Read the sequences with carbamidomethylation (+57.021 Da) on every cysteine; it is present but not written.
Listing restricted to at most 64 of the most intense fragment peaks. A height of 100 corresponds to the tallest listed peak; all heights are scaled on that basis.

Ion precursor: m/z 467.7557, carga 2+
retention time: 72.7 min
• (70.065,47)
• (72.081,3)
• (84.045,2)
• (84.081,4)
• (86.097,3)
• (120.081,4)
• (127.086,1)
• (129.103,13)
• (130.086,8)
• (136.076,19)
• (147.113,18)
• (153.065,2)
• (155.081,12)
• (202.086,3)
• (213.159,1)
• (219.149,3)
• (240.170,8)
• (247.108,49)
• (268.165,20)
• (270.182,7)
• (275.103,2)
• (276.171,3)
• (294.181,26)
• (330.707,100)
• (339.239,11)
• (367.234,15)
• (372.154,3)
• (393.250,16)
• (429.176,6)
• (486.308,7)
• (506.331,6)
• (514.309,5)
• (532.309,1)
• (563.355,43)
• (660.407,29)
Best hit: [Gln->pyro-Glu]-QYPGLVFK
Posterior probability: 99%
Modified residues: cyclisation to pyroglutamate on the N-terminus
Formula: C47H67N9O11
Monoisotopic mass: 933.4960 Da
Precursor mass error: +0.9 ppm
Protein match: Porphobilinogen deaminase (SMACR_07975, A0A8S8ZMP3)
Matched peaks:
70.065: imm. P
72.081: imm. V
84.045: a1
84.081: imm. K-NH3
86.097: imm. L/I
120.081: imm. F
127.086: internal PG-CO
129.103: y1-H2O
130.086: y1-NH3
136.076: imm. Y
147.113: y1
155.081: internal PG
213.159: internal LV
247.108: a2
268.165: internal PGL
270.182: internal GLV
275.103: b2
276.171: y2-H2O
294.181: y2
330.707: y6++
367.234: internal PGLV
372.154: b3
393.250: y3
429.176: b4
506.331: y4
563.355: y5
660.407: y6

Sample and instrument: Species of origin: Sordaria macrospora. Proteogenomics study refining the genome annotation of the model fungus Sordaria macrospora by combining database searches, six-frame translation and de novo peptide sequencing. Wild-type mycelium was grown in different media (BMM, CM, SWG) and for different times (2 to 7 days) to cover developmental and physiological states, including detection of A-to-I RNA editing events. The sample: strain: R19027 (wild type); genotype: wild type; genome: PRJNA391581; material: mycelium; time: 7 days; medium: BMM liquid medium; method: trypsin digestion, pH 8. The protease used was trypsin.